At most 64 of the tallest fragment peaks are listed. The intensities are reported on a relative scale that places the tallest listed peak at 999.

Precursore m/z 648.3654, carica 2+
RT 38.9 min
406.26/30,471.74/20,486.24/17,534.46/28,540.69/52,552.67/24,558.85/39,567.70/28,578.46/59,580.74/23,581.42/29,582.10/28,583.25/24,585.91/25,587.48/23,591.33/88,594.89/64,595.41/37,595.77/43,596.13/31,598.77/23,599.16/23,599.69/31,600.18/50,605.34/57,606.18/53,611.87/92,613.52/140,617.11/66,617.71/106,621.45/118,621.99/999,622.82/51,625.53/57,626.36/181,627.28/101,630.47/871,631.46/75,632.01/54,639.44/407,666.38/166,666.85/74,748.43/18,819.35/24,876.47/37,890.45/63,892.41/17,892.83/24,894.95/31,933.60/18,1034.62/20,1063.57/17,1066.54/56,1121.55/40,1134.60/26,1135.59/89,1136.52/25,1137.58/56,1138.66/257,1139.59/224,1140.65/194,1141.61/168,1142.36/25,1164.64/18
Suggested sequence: [+304.2071]-TATIGQGTSR
Chance of being right: 90%
Intensity explained: 13%; Cleavages seen: 9 of 9; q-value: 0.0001; Protein's organism: Streptomyces formicae; Observed mass: 1294.716 Da
Fragment annotation: 406.26 b1 | 578.46 b3 | 605.34 y6 | 639.44 precursor-H2O^2 | 748.43 b5 | 819.35 y8 | 876.47 b6 | 890.45 y9 | 933.60 b7 | 1034.62 b8 | 1121.55 b9

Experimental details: Source organism: Streptomyces formicae. The sample: material: whole-cell biomass; medium: SFM agar; time: 5 days growth. The enzyme used for digestion was trypsin. Measured on Orbitrap Eclipse (CID). MS2 resolution: low (0.5 m/z tolerance).